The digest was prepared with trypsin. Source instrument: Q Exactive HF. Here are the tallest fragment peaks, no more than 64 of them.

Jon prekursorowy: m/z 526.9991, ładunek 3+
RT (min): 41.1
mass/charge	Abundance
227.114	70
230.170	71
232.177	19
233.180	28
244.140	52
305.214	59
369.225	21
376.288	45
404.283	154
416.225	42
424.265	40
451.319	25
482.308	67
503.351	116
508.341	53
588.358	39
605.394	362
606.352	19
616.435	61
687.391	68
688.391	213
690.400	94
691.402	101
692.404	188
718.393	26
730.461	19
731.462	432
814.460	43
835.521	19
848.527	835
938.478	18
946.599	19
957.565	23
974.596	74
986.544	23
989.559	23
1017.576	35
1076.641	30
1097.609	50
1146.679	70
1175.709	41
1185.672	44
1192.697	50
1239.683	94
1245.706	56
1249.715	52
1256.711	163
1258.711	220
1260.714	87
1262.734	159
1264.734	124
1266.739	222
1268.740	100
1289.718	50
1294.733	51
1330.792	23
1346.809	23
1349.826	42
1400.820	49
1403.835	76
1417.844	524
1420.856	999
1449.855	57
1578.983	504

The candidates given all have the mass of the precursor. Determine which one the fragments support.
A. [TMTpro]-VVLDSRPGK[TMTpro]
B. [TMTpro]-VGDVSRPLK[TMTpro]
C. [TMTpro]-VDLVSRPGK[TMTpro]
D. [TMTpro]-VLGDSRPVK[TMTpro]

The peptide is [TMTpro]-VVLDSRPGK[TMTpro] (A).

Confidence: 99%
Peak identities: 305.21 (whole tag), 376.29 (a_1), 404.28 (b_1), 451.32 (y_1), 503.35 (b_2), 508.34 (y_2), 588.36 (y_8++), 605.39 (y_3), 616.44 (b_3), 731.46 (b_4), 848.53 (y_5), 946.60 (a_6), 957.57 (b_6-NH3), 974.60 (b_6), 1076.64 (y_7), 1175.71 (y_8), 1578.98 (precursor)